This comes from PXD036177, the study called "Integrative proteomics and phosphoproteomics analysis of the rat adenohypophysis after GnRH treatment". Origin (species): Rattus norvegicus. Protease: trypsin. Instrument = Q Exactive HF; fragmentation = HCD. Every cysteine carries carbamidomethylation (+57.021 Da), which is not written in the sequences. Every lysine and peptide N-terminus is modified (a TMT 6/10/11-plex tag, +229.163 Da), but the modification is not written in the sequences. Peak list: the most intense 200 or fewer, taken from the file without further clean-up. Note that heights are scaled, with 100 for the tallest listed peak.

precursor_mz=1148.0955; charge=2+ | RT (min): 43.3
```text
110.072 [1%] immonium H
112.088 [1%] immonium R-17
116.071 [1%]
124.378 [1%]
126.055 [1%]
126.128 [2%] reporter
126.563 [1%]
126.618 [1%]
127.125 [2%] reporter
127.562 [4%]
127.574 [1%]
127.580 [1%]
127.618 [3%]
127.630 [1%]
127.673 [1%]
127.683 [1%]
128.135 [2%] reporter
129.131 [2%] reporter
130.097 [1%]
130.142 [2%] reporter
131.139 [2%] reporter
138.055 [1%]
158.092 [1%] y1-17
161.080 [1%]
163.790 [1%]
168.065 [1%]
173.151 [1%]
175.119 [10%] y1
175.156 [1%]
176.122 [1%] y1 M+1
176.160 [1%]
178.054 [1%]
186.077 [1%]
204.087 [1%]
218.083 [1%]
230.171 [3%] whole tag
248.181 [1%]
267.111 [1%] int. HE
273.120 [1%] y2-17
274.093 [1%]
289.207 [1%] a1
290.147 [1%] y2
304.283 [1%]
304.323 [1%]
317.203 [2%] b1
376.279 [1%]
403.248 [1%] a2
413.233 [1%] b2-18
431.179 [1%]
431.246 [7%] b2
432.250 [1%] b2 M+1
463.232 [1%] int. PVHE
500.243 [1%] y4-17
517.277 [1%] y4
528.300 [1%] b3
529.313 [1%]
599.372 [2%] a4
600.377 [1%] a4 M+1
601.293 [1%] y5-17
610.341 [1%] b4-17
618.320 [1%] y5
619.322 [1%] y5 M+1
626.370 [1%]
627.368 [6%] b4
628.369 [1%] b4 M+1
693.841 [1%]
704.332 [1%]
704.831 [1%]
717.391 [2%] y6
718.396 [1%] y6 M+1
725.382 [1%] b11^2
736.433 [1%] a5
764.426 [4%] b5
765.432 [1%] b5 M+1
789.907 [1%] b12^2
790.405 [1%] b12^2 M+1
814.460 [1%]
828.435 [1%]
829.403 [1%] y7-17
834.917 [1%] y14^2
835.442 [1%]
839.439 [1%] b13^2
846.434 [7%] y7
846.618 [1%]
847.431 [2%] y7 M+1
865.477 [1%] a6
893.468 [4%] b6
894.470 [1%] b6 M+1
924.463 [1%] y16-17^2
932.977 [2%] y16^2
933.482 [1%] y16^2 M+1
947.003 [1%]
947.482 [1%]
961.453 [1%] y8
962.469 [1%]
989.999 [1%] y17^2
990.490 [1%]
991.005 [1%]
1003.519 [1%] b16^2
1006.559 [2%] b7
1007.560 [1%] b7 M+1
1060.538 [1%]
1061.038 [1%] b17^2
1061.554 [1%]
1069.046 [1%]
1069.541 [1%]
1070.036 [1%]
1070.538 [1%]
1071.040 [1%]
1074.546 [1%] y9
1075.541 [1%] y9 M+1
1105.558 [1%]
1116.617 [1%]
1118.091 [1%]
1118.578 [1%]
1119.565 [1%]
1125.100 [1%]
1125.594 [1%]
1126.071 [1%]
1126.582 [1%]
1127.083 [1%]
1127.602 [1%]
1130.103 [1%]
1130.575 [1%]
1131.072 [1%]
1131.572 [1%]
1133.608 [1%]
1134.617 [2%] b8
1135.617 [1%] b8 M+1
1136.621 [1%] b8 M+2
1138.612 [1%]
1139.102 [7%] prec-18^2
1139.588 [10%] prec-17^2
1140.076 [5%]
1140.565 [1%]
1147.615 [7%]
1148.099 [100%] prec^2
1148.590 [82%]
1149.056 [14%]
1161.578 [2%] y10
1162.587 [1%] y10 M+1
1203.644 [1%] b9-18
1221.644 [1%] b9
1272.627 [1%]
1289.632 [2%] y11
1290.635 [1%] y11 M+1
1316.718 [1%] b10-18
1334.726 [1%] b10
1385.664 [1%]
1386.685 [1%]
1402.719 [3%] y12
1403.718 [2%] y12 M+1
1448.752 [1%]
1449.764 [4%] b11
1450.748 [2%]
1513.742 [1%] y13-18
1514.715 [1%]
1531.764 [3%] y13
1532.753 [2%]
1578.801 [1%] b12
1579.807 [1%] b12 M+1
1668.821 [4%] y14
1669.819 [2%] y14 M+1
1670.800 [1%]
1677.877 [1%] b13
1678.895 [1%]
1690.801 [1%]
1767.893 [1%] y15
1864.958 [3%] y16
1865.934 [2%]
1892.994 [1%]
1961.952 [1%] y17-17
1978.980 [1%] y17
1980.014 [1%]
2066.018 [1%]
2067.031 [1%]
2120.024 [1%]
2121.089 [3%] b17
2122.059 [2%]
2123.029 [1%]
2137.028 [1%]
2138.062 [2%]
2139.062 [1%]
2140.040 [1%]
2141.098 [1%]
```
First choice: SNPVHEIQSLDEVTNLDR - 0.99
Formula: C94[13C]4H160N27[15N]O35
Precursor error: +2.6 ppm
Explained intensity: 60%
Bond coverage: 16 of 17
Protein: Endoplasmic reticulum resident protein 44 (Erp44, A6KJF6)
Taxon: Rattus norvegicus
Observed mass: 2294.176 Da
Order not shown by the fragments: N15-L16